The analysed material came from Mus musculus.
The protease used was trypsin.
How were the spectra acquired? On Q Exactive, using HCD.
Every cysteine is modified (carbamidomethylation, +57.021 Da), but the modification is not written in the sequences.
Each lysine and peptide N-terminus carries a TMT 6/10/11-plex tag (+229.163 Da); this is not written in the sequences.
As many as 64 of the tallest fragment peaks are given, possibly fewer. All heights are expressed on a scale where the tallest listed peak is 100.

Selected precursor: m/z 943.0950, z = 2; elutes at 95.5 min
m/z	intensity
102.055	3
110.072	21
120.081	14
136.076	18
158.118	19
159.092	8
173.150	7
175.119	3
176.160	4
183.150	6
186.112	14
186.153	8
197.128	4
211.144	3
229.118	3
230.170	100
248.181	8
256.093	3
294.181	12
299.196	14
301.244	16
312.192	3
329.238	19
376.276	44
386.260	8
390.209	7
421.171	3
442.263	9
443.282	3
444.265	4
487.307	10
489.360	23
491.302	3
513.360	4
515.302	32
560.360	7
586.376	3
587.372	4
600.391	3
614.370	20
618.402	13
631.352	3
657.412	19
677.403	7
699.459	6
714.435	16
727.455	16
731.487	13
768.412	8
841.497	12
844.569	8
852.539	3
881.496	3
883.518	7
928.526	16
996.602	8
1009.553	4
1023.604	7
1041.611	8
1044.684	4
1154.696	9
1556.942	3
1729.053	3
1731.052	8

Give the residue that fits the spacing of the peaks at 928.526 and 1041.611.
The observed gap, 113.085, agrees with the residue mass of leucine or isoleucine (L/I), 113.084.

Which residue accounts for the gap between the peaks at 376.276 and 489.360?
A difference of 113.084 is observed; it matches leucine or isoleucine (L/I), residue mass 113.084.

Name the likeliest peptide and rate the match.
VGEVLNSILLELK
ID confidence: 99%
Close rivals: nothing close

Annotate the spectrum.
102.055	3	imm(E)
110.072	21	unassigned
120.081	14	unassigned
136.076	18	unassigned
158.118	19	unassigned
159.092	8	unassigned
173.150	7	unassigned
175.119	3	unassigned
176.160	4	unassigned
183.150	6	unassigned
186.112	14	unassigned
186.153	8	unassigned
197.128	4	unassigned
211.144	3	unassigned
229.118	3	int. EV
230.170	100	intact tag
248.181	8	unassigned
256.093	3	unassigned
294.181	12	unassigned
299.196	14	unassigned
301.244	16	a1
312.192	3	unassigned
329.238	19	b1
376.276	44	y1
386.260	8	b2
390.209	7	unassigned
421.171	3	unassigned
442.263	9	unassigned
443.282	3	unassigned
444.265	4	unassigned
487.307	10	a3
489.360	23	y2
491.302	3	unassigned
513.360	4	unassigned
515.302	32	b3
560.360	7	unassigned
586.376	3	a4
587.372	4	unassigned
600.391	3	y3-H2O
614.370	20	b4
618.402	13	y3
631.352	3	unassigned
657.412	19	unassigned
677.403	7	unassigned
699.459	6	a5
714.435	16	unassigned
727.455	16	b5
731.487	13	y4
768.412	8	unassigned
841.497	12	b6
844.569	8	y5
852.539	3	unassigned
881.496	3	unassigned
883.518	7	unassigned
928.526	16	b7
996.602	8	unassigned
1009.553	4	unassigned
1023.604	7	b8-H2O
1041.611	8	b8
1044.684	4	y7
1154.696	9	b9
1556.942	3	y12
1729.053	3	unassigned
1731.052	8	unassigned

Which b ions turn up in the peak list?
b1, b2, b3, b4, b5, b6, b7, b8 and b9.

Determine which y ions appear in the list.
y1, y2, y3, y4, y5, y7 and y12.